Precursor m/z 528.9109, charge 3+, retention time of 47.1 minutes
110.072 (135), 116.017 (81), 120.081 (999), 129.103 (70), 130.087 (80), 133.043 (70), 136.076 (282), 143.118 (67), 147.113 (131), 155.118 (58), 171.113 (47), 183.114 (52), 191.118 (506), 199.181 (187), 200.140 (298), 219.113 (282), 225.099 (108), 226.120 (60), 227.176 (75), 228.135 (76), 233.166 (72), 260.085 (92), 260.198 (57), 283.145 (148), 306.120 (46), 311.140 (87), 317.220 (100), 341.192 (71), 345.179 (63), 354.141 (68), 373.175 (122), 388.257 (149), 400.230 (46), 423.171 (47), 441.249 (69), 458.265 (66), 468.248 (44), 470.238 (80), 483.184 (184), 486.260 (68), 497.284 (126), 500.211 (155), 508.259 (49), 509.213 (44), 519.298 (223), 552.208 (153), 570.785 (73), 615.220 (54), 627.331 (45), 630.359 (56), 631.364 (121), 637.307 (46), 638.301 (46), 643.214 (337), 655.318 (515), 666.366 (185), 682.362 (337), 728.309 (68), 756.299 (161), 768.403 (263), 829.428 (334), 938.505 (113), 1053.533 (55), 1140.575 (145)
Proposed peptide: HSEEC[Carbamidomethyl]LFYMAGIK
Confidence in the match: 99%
Next best: none close
Mass error: -0.2 ppm | Share of listed intensity explained: 48% | Backbone bonds with an ion: 11 of 12 | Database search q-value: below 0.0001 | Observed mass: 1583.711 Da | Residues the ladder does not order: H1-S2
Interpreted peaks: 147.113 -> y1, 260.198 -> y2, 317.220 -> y3, 388.257 -> y4, 519.298 -> y5, 682.362 -> y6, 829.428 -> y7, 225.099 -> b2, 354.141 -> b3, 483.184 -> b4, 643.214 -> b5, 756.299 -> b6, 129.103 -> y1-H2O, 130.087 -> y1-NH3, 615.220 -> a5, 728.309 -> a6, 143.118 -> internal GI-CO, 171.113 -> internal GI, 283.145 -> internal FY-CO, 311.140 -> internal FY, 423.171 -> internal YMAG, 110.072 -> H immonium, 120.081 -> F immonium, 133.043 -> C(cam) immonium, 136.076 -> Y immonium

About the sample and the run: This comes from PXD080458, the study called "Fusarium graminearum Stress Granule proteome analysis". The biological material was derived from Fusarium graminearum. Experimental condition: extract: stress granule-enriched fraction. Protease for the digest: trypsin. Run on Q Exactive.